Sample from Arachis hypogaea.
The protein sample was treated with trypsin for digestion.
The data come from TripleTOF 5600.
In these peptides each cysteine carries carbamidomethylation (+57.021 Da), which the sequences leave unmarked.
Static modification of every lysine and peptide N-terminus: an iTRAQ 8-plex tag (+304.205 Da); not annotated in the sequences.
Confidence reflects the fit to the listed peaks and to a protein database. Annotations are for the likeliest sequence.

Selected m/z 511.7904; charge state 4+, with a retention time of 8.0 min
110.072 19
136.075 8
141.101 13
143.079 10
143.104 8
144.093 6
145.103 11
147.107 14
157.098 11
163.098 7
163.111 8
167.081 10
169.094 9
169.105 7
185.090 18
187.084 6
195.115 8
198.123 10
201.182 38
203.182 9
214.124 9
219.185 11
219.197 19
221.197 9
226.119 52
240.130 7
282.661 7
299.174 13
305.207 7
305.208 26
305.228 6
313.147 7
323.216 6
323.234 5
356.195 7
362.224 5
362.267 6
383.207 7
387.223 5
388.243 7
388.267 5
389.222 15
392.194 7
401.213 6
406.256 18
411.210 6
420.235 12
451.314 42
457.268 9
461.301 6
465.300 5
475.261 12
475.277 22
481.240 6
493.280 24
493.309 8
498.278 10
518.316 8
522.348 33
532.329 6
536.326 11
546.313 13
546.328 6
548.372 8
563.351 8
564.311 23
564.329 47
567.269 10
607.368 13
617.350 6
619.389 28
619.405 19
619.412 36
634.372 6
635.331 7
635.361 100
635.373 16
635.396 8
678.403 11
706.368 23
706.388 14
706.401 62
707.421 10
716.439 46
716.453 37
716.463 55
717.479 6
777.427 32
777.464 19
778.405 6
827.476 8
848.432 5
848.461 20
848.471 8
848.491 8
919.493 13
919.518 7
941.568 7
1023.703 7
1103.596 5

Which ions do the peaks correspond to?
635.361 is b4, 706.401 is b5, 716.463 is y4, 564.329 is b3, 451.314 is y1, 522.348 is y2, 777.427 is b6, 305.208 is cleaved tag, 493.280 is b2, 475.277 is b2-18, 619.405 is y3, 406.256 is b1, 546.313 is b3-18, 607.368 is a4, 536.326 is a3, 678.403 is a5, 827.476 is y5-17, 848.471 is b7, 919.518 is b8, 313.147 is int SPQ, 240.130 is int AAP, 941.568 is y6, 617.350 is b4-18, 634.372 is y10^2+, 717.479 is y4 M+1, 465.300 is a2, 1103.596 is b10

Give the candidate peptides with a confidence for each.
TSAAAAAAPSPQPPAK [near certain, 99%]

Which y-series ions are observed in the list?
y1, y2, y3, y4, y6 and y10.

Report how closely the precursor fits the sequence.
Error -12.2 ppm vs. calculated m/z 511.7966.

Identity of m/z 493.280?
The peak at m/z 493.280 is b2: the first 2 residues (TS), charge 1+.

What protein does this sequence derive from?
ATP synthase subunit beta (Ahy_B09g099922, A0A444XW75), residues 55 to 70; number of other genes with the same peptide: 1.